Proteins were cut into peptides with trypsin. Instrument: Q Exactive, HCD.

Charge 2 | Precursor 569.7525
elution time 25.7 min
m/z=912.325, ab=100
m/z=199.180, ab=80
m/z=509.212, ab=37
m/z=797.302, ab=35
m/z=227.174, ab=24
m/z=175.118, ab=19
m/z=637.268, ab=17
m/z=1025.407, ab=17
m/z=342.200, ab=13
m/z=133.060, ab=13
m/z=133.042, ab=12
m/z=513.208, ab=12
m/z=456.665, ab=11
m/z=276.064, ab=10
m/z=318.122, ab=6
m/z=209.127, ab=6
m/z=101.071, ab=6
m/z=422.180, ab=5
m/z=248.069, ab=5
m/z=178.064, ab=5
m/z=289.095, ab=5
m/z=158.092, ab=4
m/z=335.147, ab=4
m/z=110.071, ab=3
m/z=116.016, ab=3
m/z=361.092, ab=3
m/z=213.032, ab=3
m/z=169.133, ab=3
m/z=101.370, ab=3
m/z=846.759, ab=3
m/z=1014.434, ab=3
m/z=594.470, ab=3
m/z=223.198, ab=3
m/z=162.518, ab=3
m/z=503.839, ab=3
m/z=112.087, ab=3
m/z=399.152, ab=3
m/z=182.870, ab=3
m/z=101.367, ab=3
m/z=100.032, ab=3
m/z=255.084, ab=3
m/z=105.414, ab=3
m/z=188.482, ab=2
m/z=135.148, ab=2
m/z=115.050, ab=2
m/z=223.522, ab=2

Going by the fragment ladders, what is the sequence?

Precursor at m/z 569.7525 and 2+, hence neutral mass 1137.490 Da.

y series, read from the C-terminus, starting from water plus a proton (19.018):
y1 175.118: +156.100 = R
y2 335.147: +160.029 = C(+57.02)
y3 422.180: +87.033 = S
y4 509.212: +87.032 = S
y5 637.268: +128.056 = Q
y6 797.302: +160.034 = C(+57.02)
y7 912.325: +115.023 = D
y8 1025.407: +113.082 = L/I
The whole peptide (MH+) lies 113.09 above the last y ion, matching L/I

From a start of one proton (1.007), the b ions read from the N-terminal end:
b2 227.174: +226.167 = a gap consistent with L/I + L/I
b3 342.200: +115.026 = D

The peptide assignment is ILDC(cam)QSSC(cam)R, for which the calculated mass is 1137.491 Da. Telling L from I takes more than these masses.

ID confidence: almost certain, 99%
Annotated peaks:
m/z 101.07: Q immonium
m/z 112.09: R-NH3 immonium
m/z 133.04: C(cam) immonium
m/z 158.09: y1-NH3
m/z 175.12: y1
m/z 199.18: a2
m/z 227.17: b2
m/z 248.07: int(SC(cam))
m/z 276.06: int(DC(cam))
m/z 289.10: int(C(cam)Q)
m/z 318.12: y2-NH3
m/z 335.15: y2
m/z 342.20: b3
m/z 399.15: y6++
m/z 422.18: y3
m/z 456.67: y7++
m/z 509.21: y4
m/z 513.21: y8++
m/z 637.27: y5
m/z 797.30: y6
m/z 912.33: y7
m/z 1025.41: y8